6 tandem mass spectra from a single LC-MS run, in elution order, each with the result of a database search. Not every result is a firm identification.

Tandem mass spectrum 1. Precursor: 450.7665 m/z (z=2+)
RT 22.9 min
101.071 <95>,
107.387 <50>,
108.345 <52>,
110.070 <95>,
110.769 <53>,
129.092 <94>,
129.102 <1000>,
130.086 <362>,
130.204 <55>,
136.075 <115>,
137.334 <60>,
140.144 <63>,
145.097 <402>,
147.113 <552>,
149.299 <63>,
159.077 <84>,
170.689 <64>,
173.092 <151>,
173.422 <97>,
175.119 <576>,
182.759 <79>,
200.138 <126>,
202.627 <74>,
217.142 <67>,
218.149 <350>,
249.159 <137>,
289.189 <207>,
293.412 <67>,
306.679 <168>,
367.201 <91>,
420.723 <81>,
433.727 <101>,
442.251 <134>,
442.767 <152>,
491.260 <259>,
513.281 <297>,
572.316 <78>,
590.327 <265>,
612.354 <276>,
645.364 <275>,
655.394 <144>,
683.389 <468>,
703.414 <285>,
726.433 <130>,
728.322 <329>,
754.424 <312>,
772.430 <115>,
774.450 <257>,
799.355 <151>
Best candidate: RINEVAAK (confidence 55%) or something unlisted (confidence 45%)
Fragment matches:
y1-H2O	129.102
y1-NH3	130.086
y1	147.113
y2-H2O	200.138
y2	218.149
y3	289.189
b5++	306.679
precursor-NH3++	442.251
b4	513.281
b5	612.354
a6	655.394
b6	683.389
a7	726.433
b7	754.424

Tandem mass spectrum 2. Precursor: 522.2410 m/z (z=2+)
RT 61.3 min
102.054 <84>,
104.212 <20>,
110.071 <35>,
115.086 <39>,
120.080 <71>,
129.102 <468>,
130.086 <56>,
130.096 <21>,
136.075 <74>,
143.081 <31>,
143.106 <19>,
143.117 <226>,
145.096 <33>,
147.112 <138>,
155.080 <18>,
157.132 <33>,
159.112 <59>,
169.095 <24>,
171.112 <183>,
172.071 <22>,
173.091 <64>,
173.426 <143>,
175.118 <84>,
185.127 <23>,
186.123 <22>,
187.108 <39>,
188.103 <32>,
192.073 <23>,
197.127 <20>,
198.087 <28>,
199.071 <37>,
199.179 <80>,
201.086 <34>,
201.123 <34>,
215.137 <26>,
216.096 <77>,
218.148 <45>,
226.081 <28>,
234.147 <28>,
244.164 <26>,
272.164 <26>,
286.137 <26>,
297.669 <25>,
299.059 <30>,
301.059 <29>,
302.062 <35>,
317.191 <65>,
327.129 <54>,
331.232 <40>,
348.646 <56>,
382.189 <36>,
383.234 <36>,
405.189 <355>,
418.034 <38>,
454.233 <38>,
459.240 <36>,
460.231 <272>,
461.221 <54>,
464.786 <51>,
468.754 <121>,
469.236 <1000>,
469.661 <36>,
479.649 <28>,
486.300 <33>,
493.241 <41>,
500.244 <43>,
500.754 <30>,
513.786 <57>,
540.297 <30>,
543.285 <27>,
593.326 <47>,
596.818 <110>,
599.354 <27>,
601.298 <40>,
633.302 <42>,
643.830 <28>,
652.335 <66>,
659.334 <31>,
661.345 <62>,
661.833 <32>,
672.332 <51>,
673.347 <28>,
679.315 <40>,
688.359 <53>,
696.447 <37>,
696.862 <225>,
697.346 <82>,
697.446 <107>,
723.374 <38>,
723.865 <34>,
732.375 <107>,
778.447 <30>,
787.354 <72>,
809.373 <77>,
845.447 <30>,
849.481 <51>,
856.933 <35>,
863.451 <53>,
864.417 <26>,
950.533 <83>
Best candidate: unknown

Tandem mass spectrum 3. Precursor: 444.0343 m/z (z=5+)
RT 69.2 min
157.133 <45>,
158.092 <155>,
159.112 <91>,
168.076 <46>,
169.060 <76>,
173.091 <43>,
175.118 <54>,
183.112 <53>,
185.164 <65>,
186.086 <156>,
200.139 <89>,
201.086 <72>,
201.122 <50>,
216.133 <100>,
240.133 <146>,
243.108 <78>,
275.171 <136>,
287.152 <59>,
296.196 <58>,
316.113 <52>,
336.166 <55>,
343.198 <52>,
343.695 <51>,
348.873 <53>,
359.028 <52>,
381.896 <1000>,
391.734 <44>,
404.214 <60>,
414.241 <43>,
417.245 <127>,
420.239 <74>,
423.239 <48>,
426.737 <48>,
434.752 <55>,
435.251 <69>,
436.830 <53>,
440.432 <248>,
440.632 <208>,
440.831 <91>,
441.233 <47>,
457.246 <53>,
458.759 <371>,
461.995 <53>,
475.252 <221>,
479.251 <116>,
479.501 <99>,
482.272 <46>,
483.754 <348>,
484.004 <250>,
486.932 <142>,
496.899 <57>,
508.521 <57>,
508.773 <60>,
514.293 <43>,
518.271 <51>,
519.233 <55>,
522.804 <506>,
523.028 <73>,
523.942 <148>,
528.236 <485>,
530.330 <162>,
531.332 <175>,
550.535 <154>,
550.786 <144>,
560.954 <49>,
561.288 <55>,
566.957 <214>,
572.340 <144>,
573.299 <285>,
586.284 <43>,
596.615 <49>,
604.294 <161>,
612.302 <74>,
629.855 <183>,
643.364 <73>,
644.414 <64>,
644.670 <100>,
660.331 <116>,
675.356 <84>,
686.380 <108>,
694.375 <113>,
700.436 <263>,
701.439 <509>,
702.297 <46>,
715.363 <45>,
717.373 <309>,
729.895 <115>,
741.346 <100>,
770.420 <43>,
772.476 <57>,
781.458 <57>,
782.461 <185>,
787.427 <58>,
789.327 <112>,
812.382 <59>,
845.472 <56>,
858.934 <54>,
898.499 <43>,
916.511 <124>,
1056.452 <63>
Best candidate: unidentified

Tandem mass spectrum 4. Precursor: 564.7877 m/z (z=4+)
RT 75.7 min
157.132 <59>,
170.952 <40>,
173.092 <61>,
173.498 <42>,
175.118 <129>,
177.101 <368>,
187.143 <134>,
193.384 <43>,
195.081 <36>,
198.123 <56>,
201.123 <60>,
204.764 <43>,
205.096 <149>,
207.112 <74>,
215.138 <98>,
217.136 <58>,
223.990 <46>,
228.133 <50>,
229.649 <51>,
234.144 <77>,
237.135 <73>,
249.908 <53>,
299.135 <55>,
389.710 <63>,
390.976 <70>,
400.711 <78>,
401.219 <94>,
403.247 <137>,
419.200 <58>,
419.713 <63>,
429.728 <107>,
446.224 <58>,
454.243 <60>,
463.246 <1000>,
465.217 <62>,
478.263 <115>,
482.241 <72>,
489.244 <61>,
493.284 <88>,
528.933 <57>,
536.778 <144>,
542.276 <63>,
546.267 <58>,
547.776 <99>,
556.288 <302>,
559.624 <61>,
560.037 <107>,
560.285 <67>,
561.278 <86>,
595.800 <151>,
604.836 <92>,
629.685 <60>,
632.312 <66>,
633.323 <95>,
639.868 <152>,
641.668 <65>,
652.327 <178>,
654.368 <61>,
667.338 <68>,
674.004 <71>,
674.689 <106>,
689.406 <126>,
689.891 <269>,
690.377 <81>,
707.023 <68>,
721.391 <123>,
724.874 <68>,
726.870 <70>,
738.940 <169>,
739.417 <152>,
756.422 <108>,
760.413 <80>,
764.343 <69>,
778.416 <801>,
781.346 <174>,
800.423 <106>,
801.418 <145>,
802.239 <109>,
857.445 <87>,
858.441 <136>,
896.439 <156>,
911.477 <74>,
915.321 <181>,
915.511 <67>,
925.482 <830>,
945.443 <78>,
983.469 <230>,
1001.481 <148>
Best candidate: no peptide assigned
Several fragments fit a peptide of similar m/z: GFFGSRPFSK (2+), giving b2 205.096, y2 234.144, y4 478.263, y7 778.416, b8 896.439, y8 925.482, b9 983.469

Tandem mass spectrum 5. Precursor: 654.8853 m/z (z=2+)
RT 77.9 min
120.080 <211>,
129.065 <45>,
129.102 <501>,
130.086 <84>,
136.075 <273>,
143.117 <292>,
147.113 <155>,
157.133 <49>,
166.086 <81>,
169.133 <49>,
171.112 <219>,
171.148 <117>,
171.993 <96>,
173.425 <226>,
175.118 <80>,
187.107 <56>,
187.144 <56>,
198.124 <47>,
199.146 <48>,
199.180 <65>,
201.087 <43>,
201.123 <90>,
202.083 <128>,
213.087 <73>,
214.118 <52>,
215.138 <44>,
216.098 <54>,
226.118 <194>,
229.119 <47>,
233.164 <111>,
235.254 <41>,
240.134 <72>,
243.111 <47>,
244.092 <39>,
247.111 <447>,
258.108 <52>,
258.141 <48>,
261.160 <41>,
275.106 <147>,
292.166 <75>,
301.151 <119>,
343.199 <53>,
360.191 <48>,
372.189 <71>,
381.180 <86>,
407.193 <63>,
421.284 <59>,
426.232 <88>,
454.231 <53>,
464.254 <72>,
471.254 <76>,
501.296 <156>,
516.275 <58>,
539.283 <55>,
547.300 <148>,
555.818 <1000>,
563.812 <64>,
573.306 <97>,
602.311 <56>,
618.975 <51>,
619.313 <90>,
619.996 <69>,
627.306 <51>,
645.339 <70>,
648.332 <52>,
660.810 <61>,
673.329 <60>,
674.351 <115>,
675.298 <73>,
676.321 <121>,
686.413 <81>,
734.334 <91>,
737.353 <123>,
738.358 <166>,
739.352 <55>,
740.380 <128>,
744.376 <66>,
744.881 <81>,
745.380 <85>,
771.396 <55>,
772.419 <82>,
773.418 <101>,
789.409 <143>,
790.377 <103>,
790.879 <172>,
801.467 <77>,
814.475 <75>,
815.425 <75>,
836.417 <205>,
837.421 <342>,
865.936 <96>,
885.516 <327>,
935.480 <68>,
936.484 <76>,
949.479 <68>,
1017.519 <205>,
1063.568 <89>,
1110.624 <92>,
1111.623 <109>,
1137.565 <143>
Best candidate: VVPQAQALVVER (confidence 60%) or something unlisted (confidence 40%)
Fragment matches:
a2	171.148
y1	175.118
b2	199.146
y10-NH3++	547.300
y10++	555.818
y6	686.413
y7	814.475
y8	885.516
y10	1110.624
y10 iso1	1111.623

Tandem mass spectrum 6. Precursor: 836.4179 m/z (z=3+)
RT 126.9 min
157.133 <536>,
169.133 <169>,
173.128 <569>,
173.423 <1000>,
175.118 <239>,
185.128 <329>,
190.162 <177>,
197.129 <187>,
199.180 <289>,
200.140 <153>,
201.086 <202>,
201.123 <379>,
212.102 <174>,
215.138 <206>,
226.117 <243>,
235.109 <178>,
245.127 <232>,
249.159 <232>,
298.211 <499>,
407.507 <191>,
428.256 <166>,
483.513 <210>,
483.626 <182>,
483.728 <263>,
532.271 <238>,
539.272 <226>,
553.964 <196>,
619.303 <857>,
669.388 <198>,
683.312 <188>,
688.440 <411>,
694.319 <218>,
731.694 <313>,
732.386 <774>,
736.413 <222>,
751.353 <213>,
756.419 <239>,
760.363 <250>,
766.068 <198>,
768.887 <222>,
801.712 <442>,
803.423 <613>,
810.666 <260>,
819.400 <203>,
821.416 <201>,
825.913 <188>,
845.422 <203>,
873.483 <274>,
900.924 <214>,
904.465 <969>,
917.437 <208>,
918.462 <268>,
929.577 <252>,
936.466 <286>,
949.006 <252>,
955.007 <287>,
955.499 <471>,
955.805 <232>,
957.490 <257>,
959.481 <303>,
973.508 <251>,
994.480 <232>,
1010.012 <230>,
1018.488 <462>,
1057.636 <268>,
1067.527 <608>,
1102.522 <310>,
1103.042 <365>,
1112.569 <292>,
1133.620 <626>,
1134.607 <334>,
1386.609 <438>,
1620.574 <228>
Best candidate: ALLINGSPNQLGC[+58.0055]TYTALSEVER (confidence 90%)
Protein: Flavin reductase (CLOSTASPAR_03779, C0D3D8)
Fragment matches:
a2	157.133
y1	175.118
b2	185.128
b3	298.211
y4	532.271
y5	619.303
b7	669.388
y6	732.386
y7	803.423
y8	904.465
y9	1067.527
y12	1386.609

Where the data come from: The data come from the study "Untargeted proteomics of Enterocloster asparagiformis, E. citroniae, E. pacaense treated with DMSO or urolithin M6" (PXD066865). Digested with trypsin. The experiment used Orbitrap Fusion as its mass spectrometer.